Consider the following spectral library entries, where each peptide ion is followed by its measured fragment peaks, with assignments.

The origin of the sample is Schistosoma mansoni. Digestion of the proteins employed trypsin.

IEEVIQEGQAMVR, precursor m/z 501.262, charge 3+
'104.053' '117' <imm(M)>
'110.072' '154'
'113.071' '31'
'115.087' '33'
'120.081' '380'
'129.066' '151'
'129.103' '255'
'130.050' '33'
'130.086' '64'
'131.118' '32'
'132.081' '34'
'133.043' '36'
'136.076' '360'
'147.113' '117'
'155.082' '39'
'158.093' '74' <y1-NH3>
'169.061' '85'
'169.134' '42'
'175.090' '27' <int AM-CO>
'175.119' '430' <y1>
'183.113' '84'
'185.092' '98'
'185.165' '99' <int VI-CO>
'195.077' '40'
'197.129' '95'
'201.123' '210' <int EV-CO>
'203.085' '34' <int AM>
'203.122' '34'
'213.087' '120'
'213.160' '25' <int VI>
'215.139' '277' <a2>
'225.124' '24' <b2-H2O>
'227.176' '26'
'229.119' '110' <int EV>
'231.098' '37' <int EE-CO>
'232.141' '60'
'234.146' '52'
'240.099' '30' <int QE-H2O>
'241.082' '185' <int EE-H2O>
'242.150' '124' <int IQ>
'243.134' '607' <b2>
'257.125' '23' <int GQA>
'257.162' '114' <y2-NH3>
'258.109' '116' <int QE>
'259.093' '174' <int EE>
'274.188' '231' <y2>
'283.188' '43'
'297.121' '117' <int QEG-H2O>
'312.155' '37'
'315.131' '36' <int QEG>
'317.176' '227'
'340.152' '46' <int EEV-H2O>
'342.203' '45' <int EVI>
'354.167' '38' <b3-H2O>
'358.161' '226' <int EEV>
'371.167' '151'
'371.195' '28' <int IQE>
'372.177' '650' <b3>
'388.202' '40' <y3-NH3>
'399.192' '83'
'405.228' '458' <y3>
'420.223' '30'
'443.250' '201' <a4>
'453.234' '30' <b4-H2O>
'459.241' '40' <y4-NH3>
'471.246' '627' <b4>
'476.266' '997' <y4>
'544.268' '42'
'553.348' '32'
'556.336' '93' <a5>
'584.332' '119' <b5>
'585.247' '25'
'586.316' '48'
'587.296' '158' <y5-NH3>
'604.324' '274' <y5>
'613.304' '59'
'644.319' '182' <y6-NH3>
'655.295' '29'
'661.345' '1000' <y6>
'667.297' '28'
'672.323' '64'
'674.374' '39'
'701.985' '24'
'712.386' '25' <b6>
'755.364' '27'
'771.396' '33'
'771.474' '24'
'772.376' '83' <y7-H2O>
'773.367' '45' <y7-NH3>
'787.461' '26'
'788.439' '45'
'790.390' '800' <y7>
'846.435' '27'
'883.409' '169'
'901.423' '112' <y8-NH3>
'918.448' '155' <y8>
'956.294' '29'
'1031.528' '88' <y9>
'1198.274' '39'
'1551.361' '39'
P(correct): 99%